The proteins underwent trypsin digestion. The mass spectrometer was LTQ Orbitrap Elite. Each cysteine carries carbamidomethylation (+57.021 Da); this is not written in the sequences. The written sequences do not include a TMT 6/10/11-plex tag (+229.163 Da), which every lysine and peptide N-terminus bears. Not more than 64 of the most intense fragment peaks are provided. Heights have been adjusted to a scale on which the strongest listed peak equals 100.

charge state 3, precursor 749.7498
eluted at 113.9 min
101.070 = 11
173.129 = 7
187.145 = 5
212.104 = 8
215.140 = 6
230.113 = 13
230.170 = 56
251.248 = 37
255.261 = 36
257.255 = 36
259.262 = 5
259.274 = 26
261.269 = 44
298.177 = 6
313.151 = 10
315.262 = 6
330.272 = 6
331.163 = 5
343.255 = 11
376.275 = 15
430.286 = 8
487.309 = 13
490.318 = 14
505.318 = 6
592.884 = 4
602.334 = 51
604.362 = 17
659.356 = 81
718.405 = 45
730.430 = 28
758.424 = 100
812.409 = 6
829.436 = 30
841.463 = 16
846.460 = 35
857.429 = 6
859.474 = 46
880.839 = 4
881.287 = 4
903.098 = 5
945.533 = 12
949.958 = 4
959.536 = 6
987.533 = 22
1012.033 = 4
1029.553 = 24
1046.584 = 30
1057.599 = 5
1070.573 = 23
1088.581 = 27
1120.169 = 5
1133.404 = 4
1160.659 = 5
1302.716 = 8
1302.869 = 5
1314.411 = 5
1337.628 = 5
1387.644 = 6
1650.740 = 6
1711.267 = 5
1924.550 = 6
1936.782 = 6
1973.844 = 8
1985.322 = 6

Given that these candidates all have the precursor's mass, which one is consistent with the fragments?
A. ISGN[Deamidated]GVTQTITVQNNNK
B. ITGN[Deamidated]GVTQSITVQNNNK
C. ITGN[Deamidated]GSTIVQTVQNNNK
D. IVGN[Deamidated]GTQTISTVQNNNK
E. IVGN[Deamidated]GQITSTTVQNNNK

A, namely ISGN[Deamidated]GVTQTITVQNNNK. Matched b and y ions by option: 17 for A, 10 for B, 9 for C, 9 for D and 9 for E.

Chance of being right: 99%
Fragment annotation: Imm-Q = 101.070 | int(TI-CO) = 187.145 | int(TQ-H2O) = 212.104 | int(TI) = 215.140 | int(TQ) = 230.113 | tag ion = 230.170 | int(TQT-H2O) = 313.151 | a1 = 315.262 | int(TQT) = 331.163 | b1 = 343.255 | y1 = 376.275 | b2 = 430.286 | b3 = 487.309 | y2 = 490.318 | b4 = 602.334 | y3 = 604.362 | b5 = 659.356 | y4 = 718.405 | a6 = 730.430 | b6 = 758.424 | y5-NH3 = 829.436 | b7-H2O = 841.463 | y5 = 846.460 | b7 = 859.474 | y6 = 945.533 | a8 = 959.536 | b8 = 987.533 | y7-NH3 = 1029.553 | y7 = 1046.584 | b9-H2O = 1070.573 | b9 = 1088.581 | b11 = 1302.716